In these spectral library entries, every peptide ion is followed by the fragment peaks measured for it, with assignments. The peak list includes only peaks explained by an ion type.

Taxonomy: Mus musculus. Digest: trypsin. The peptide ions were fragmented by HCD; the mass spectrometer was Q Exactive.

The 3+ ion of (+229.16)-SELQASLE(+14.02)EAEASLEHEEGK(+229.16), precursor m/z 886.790
BEGIN PEAKS
110.072 / 520 "imm. H";
201.086 / 144 "internal EA";
230.170 / 972 "tag ion";
249.098 / 163 "internal EH-H2O";
267.109 / 371 "internal EH";
273.109 / 107 "internal E(+14.02)E";
376.277 / 428 "y1";
414.726 / 781 "y5++";
433.297 / 1000 "y2";
446.244 / 509 "b2";
559.329 / 578 "b3";
562.342 / 834 "y3";
614.824 / 111 "y9++";
673.372 / 112 "y4-H2O";
687.386 / 754 "b4";
691.384 / 844 "y4";
758.424 / 415 "b5";
827.444 / 383 "b6-H2O";
828.443 / 1000 "y5";
845.453 / 683 "b6";
940.527 / 306 "b7-H2O";
957.481 / 334 "y6";
958.538 / 349 "b7";
1070.562 / 168 "y7";
1101.598 / 114 "b8";
1157.591 / 118 "y8";
1230.639 / 176 "b9"
END PEAKS
Match confidence: 90%